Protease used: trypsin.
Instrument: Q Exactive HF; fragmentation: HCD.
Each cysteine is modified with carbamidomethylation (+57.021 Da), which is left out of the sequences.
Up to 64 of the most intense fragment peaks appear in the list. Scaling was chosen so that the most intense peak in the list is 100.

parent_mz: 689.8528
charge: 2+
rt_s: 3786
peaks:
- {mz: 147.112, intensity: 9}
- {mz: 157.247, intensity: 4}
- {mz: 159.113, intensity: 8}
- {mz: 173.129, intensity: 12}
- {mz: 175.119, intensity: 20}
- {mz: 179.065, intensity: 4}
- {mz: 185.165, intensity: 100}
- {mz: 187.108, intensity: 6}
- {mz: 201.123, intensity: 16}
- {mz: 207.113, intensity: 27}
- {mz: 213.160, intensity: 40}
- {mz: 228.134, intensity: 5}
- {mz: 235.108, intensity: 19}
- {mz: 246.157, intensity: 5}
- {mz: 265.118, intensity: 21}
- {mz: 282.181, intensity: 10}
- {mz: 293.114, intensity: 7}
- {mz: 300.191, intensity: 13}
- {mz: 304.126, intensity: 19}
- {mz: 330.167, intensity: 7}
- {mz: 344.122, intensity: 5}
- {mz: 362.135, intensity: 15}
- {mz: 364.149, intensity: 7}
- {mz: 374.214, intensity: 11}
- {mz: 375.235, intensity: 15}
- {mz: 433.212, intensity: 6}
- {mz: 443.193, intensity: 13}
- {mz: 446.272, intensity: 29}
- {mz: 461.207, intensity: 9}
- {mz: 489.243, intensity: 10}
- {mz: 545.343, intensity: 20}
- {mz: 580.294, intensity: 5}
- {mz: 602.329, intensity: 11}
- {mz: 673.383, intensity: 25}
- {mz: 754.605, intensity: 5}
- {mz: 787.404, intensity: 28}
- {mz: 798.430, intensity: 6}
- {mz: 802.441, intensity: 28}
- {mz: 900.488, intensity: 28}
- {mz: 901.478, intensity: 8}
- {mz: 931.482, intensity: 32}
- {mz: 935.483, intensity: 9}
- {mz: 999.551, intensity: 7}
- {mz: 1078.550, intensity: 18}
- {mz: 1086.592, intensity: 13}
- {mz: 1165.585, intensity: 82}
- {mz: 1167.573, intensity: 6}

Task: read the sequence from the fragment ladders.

Converting the precursor at m/z 689.8528 (2+) to neutral mass gives 1377.691 Da.

The y series goes from the C-terminus, and its starting value is water plus a proton (19.018):
y1 175.119: +156.101 = R
y2 246.157: +71.038 = A
y3 374.214: +128.057 = Q
y4 489.243: +115.029 = D
y5 602.329: +113.086 = L/I
y7 787.404: +185.075 = a gap, perhaps A + N, or G + Q
y8 900.488: +113.084 = L/I
y9 999.551: +99.063 = V
y10 1086.592: +87.041 = S
From the final y ion to the whole peptide (MH+): 292.11 = a gap, perhaps E + Y

From these steps alone: (292.11 Da)SVL(185.075 Da)LDQAR. Mass does not tell L from I, so L stands for either.

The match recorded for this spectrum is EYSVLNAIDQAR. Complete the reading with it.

EY weighs 292.106, for the gap of 292.11.
NA weighs 185.080, for the gap of 185.075.
Calculated mass 1377.689 Da; observed 1377.691 Da.

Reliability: 99%
Peaks accounted for: 175.119 y1, 246.157 y2, 265.118 a2, 293.114 b2, 362.135 b3-18, 374.214 y3, 461.207 b4-18, 489.243 y4, 602.329 y5, 787.404 y7, 900.488 y8, 999.551 y9, 1086.592 y10
Probable second peptide in the scan: VISFEEQVASIR/2 at m/z 689.37, with 213.160 b2, 300.191 b3, 375.235 y3, 446.272 y4, 545.343 y5, 802.441 y7, 931.482 y8, 1078.550 y9, 1165.585 y10